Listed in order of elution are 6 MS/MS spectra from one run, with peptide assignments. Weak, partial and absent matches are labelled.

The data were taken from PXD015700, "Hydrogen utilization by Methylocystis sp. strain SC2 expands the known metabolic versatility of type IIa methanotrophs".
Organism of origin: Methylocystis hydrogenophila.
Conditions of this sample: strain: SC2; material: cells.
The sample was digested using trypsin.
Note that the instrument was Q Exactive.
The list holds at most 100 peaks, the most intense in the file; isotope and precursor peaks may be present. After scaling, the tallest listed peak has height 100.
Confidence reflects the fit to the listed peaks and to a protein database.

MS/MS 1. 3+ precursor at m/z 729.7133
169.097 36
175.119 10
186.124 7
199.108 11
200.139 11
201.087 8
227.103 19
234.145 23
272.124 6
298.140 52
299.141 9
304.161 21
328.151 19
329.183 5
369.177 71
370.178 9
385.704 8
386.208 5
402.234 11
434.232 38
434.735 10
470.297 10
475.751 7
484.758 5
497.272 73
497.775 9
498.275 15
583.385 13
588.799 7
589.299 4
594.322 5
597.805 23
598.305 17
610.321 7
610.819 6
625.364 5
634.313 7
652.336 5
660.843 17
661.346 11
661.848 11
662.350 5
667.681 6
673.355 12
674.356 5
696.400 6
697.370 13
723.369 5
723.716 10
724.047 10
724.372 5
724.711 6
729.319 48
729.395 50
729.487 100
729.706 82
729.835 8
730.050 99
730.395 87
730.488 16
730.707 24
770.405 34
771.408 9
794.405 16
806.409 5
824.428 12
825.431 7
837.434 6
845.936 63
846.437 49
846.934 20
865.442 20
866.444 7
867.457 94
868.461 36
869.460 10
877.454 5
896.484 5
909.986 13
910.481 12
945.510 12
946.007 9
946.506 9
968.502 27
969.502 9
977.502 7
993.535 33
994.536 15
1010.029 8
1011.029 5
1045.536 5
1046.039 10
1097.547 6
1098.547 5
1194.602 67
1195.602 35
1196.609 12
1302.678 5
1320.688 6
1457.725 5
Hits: none found

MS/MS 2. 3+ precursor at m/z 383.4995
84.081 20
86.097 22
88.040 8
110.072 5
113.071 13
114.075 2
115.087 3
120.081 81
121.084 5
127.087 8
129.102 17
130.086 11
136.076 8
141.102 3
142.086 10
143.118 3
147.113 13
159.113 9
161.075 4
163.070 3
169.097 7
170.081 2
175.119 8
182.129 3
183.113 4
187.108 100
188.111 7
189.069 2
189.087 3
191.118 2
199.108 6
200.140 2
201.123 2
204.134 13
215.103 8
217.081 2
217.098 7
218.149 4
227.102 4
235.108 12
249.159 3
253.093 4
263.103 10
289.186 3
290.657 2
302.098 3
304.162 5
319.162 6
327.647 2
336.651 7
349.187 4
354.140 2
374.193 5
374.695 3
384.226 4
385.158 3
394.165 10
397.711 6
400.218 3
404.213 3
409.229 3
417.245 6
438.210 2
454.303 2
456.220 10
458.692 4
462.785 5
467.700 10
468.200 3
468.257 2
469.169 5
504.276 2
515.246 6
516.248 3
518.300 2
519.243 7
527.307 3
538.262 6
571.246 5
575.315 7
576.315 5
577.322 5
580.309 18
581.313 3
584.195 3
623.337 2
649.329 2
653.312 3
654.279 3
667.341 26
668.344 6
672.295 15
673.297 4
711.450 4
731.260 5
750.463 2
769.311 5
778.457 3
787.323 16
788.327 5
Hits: not identified

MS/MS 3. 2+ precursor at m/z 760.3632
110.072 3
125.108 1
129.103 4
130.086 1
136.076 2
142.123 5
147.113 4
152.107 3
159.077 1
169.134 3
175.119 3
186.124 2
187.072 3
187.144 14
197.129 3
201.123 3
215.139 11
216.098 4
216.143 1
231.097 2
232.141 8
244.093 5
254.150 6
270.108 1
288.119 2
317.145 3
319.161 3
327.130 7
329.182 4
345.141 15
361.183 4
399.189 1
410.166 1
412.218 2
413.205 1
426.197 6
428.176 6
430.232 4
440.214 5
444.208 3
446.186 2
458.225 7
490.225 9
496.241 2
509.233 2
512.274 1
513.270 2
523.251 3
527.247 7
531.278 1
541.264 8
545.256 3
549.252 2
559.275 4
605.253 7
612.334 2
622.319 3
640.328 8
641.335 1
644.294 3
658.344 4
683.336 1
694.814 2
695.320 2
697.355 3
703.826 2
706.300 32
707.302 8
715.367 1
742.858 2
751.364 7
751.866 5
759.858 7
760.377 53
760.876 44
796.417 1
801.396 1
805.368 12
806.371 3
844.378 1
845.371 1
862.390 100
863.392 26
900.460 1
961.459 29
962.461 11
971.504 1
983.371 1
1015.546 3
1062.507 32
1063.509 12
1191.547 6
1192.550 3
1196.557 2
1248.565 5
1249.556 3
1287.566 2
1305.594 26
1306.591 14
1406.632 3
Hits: {"LTSGEAVGVTDEEGR": 0.90}
Molecular formula: C61H102N18O27 | Calculated monoisotopic mass: 1518.7162 Da | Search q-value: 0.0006
Peak annotations:
| m/z | ion |
|---|---|
| 862.390 | y8 |
| 706.300 | y6 |
| 961.459 | y9 |
| 863.392 | y8 13C |
| 1305.594 | y13 |
| 345.141 | int. SGEA |
| 187.144 | a2 |
| 1306.591 | y13 13C |
| 805.368 | y7 |
| 215.139 | b2 |
| 962.461 | y9 13C |
| 490.225 | y4 |
| 707.302 | y6 13C |
| 541.264 | b6-H2O |
| 640.328 | b7-H2O |
| 232.141 | y2 |
| 605.253 | y5 |
| 751.364 | p-H2O^2+ |
| 751.866 | p-H2O^2+ 13C |
| 361.183 | y3 |
| 658.344 | b7 |
| 559.275 | b6 |
| 201.123 | int. VT |
| 187.072 | int. GE |
| 1406.632 | y14 |
| 197.129 | b2-H2O |
| 806.371 | y7 13C |
| 644.294 | y13-H2O^2+ |
| 175.119 | y1 |
| 697.355 | b8-H2O |
| 694.814 | y14-H2O^2+ |
| 703.826 | y14^2+ |
| 695.320 | y14-H2O^2+ 13C |
| 845.371 | y8-NH3 |
| 531.278 | a6 |
| 216.143 | b2 13C |
| 641.335 | b7-H2O 13C |
| 844.378 | y8-H2O |
| 715.367 | b8 |
| 796.417 | b9-H2O |
| 159.077 | int. GE-CO |

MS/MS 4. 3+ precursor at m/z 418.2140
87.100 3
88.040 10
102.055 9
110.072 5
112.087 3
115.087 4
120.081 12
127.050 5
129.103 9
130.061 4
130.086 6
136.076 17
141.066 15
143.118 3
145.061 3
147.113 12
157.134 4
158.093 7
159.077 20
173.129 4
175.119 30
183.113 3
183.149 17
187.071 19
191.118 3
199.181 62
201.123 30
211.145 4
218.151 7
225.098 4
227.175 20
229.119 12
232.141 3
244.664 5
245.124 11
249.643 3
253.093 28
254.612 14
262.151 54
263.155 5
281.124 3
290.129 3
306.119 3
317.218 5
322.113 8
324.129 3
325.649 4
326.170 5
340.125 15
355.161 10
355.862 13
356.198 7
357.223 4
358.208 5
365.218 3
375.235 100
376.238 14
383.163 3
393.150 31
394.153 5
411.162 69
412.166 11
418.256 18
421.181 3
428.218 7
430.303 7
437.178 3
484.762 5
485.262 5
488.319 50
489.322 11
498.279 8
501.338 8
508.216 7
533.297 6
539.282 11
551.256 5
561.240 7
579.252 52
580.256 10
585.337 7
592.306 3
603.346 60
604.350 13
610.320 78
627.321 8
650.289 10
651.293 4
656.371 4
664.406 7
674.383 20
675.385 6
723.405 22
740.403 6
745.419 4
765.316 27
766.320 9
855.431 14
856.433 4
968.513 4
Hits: {"GEPLDLESHVR picked at isotope +1": 0.90}
Molecular formula: C53H86N16O19 | Calculated monoisotopic mass: 1250.6255 Da | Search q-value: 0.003
Peak annotations:
| m/z | ion |
|---|---|
| 175.119 | y1 |
| 159.077 | a2 |
| 187.071 | b2 |
| 855.431 | y7 |
| 355.862 | y9^3+ |
| 88.040 | imm(D) |
| 102.055 | imm(E) |
| 498.279 | y4 |
| 627.321 | y5 |
| 356.198 | y9^3+ 13C |
| 428.218 | y7^2+ |
| 158.093 | y1-NH3 |
| 740.403 | y6 |
| 484.762 | y8^2+ |
| 110.072 | imm(H) |
| 485.262 | y8^2+ 13C |
| 968.513 | y8 |
| 856.433 | y7 13C |
| 249.643 | y4^2+ |
| 112.087 | imm(R-NH3) |

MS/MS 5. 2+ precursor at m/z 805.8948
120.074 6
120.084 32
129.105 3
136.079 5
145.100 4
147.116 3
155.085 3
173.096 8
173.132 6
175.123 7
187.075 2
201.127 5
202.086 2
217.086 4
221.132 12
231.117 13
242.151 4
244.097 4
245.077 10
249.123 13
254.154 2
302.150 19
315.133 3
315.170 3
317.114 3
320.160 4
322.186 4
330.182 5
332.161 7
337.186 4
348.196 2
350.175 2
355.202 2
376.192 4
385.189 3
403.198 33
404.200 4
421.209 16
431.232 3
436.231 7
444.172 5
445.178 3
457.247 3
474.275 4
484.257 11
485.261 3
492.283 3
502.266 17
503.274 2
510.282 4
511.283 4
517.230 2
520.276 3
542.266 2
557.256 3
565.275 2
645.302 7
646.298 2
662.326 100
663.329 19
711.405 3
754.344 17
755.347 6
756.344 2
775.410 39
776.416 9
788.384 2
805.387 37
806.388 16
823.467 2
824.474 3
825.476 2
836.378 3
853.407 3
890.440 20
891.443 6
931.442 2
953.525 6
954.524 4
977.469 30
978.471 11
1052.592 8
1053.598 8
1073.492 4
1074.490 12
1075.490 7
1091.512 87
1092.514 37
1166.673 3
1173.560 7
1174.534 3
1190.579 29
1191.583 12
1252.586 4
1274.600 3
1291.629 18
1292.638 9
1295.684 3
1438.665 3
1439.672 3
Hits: {"ATFTVNSDIPP[Oxidation]NYR": 0.65}
Peak annotations:
| m/z | ion |
|---|---|
| 662.326 | y5 |
| 1091.512 | y9 |
| 775.410 | y6 |
| 1092.514 | y9 13C |
| 403.198 | b4-H2O |
| 977.469 | y8 |
| 1190.579 | y10 |
| 890.440 | y7 |
| 302.150 | b3-H2O |
| 663.329 | y5 13C |
| 1291.629 | y11 |
| 502.266 | b5-H2O |
| 421.209 | b4 |
| 249.123 | int. TF |
| 1074.490 | y9-NH3 |
| 1191.583 | y10 13C |
| 978.471 | y8 13C |
| 776.416 | y6 13C |
| 1292.638 | y11 13C |
| 645.302 | y5-NH3 |
| 1075.490 | y9-NH3 13C |
| 1173.560 | y10-NH3 |
| 891.443 | y7 13C |
| 404.200 | b4-H2O 13C |
| 1073.492 | y9-H2O |
| 320.160 | b3 |
| 1274.600 | y11-NH3 |
| 492.283 | a5 |
| 520.276 | b5 |
| 836.378 | b8 |
| 503.274 | b5-H2O 13C |
| 565.275 | y4 |

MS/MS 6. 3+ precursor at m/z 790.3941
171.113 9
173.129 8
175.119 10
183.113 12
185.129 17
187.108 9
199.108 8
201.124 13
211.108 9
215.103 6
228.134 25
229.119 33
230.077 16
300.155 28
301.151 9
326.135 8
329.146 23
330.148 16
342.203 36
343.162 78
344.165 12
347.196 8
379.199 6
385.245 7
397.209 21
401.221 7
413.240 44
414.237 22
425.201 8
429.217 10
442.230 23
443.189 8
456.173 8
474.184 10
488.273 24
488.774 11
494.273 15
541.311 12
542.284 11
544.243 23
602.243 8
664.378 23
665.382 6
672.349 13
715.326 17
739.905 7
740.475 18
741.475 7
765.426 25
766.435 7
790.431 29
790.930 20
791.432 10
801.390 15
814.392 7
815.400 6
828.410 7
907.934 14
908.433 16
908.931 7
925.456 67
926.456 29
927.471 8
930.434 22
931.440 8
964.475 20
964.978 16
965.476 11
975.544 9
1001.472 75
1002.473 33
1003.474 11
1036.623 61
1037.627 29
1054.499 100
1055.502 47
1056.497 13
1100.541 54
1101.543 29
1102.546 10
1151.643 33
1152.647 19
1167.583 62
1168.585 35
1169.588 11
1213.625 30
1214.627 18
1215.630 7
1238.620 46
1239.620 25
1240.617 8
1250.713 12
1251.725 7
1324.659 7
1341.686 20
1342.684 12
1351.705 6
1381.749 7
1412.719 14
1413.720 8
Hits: unidentified